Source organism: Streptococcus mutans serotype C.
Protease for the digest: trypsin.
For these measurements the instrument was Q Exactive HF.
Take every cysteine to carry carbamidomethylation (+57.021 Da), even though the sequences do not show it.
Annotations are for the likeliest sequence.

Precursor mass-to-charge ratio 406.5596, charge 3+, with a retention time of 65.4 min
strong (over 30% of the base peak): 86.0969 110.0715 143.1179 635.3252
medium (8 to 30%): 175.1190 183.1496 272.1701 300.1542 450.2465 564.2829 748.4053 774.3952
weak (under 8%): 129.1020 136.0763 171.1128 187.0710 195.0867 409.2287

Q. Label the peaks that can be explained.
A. 175.12 (y1+ +R); 450.25 (y3+ +QF); 564.28 (y4+ +N); 635.33 (y5+ +A); 748.41 (y6+ +L); 171.11 (b2+ +AV); 143.12 (a2+); 187.07 (int(GE)); 300.15 (int(GEL)); 86.10 (Imm-L/I)

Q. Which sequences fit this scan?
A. AVGELLANQFR
Probability correct: 0.99